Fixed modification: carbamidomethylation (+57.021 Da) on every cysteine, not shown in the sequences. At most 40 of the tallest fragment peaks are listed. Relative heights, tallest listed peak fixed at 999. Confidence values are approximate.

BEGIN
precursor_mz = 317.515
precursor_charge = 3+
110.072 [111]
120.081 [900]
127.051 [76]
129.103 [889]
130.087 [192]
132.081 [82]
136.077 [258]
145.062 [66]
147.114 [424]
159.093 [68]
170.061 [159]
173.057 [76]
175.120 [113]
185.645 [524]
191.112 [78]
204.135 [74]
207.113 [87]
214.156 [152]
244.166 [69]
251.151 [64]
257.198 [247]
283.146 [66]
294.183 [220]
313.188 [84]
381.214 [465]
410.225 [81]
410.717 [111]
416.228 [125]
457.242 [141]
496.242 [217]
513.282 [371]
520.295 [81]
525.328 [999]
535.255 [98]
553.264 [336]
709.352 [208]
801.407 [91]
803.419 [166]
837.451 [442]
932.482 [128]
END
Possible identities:
1) LKGVGDSFK (almost certain)
Elemental formula: C43H71N11O13; Calculated mass: 949.5233 Da; Matched intensity: 53%; Bonds covered: 7 of 8; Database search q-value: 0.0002; Protein: Hypoxia up-regulated protein 1 (HYOU1, Q9Y4L1); Residues: 521-529; Neutral mass: 949.523 Da
Fragment assignments:
120.081 → immonium F
129.103 → y1-H2O+
381.214 → y3+
837.451 → y8+
147.114 → y1+
553.264 → y5+
294.183 → y2+
496.242 → y4+
709.352 → y7+
130.087 → y1-NH3+
410.717 → y8-NH3++
535.255 → y5-H2O+
410.225 → y8-H2O++
191.112 → y3++
173.057 → internal GD
145.062 → internal GD-CO

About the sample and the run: Source organism: Homo sapiens. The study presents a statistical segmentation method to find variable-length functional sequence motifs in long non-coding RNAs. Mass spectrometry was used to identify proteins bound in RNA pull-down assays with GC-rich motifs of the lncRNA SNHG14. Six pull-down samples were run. Peptides were produced with trypsin as the protease. Tandem mass spectra were obtained on Orbitrap Exploris 480. The software merged each recognised isotope cluster into one peak at charge 1.